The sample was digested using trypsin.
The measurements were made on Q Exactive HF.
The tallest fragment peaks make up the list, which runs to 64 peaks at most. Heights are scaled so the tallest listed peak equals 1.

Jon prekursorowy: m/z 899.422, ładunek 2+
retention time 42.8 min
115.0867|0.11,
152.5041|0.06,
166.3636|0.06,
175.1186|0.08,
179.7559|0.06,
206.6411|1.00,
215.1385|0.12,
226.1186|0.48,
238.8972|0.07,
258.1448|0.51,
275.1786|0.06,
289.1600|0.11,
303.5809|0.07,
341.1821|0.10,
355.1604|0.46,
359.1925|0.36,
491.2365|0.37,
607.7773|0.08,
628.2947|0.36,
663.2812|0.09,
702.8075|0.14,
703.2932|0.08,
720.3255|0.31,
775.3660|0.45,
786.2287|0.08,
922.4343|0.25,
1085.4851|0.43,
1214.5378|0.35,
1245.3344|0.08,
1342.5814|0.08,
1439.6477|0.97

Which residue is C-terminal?
Arginine, written R.

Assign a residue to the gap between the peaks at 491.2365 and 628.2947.
That is a gap of 137.0582, so it matches histidine (H) (residue mass 137.0589).

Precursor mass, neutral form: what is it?
In daltons, 1796.829, from (m/z − 1.00728) × 2.

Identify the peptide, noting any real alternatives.
SGLTPQEYFFHAMGGR [firm]

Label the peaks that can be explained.
y12 (1439.6477), b3 (258.1448), int(PQ) (226.1186), int(PQE) (355.1604), y7 (775.3660), y9 (1085.4851), y5 (491.2365), y6 (628.2947), b4 (359.1925), y10 (1214.5378), y12 2+ (720.3255), y8 (922.4343), int(LT) (215.1385), y3 (289.1600), b4-H2O (341.1821), y11-NH3 2+ (663.2812), y10 2+ (607.7773), y1 (175.1186), y11 (1342.5814)